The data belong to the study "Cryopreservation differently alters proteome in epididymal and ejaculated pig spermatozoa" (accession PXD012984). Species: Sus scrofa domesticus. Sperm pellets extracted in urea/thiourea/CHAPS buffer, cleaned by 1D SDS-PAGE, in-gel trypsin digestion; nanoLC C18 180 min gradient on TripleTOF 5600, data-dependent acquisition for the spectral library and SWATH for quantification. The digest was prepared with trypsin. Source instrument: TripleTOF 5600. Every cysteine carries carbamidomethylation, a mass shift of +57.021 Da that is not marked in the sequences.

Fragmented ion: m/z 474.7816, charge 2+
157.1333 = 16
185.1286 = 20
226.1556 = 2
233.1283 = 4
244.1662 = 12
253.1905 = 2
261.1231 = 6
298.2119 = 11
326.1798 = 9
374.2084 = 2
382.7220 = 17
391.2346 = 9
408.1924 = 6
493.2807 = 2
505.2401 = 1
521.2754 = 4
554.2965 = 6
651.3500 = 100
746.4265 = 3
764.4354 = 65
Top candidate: AILPYFPK (confidence 99%)
Modifications: none
Calculated monoisotopic mass: 947.5480 Da
Precursor mass error: +0.6 ppm
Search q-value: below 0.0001
Precursor neutral mass: 947.549 Da
Peak assignments:
157.1333 = 16 <a_2>
185.1286 = 20 <b_2>
226.1556 = 2 <y_2-H2O>
233.1283 = 4 <int(PY-CO)>
244.1662 = 12 <y_2>
253.1905 = 2 <?>
261.1231 = 6 <int(PY)>
298.2119 = 11 <b_3>
326.1798 = 9 <y_5++>
374.2084 = 2 <y_3-NH3>
382.7220 = 17 <y_6++>
391.2346 = 9 <y_3>
408.1924 = 6 <int(PYF)>
493.2807 = 2 <?>
505.2401 = 1 <?>
521.2754 = 4 <int(LPYF)>
554.2965 = 6 <y_4>
651.3500 = 100 <y_5>
746.4265 = 3 <?>
764.4354 = 65 <y_6>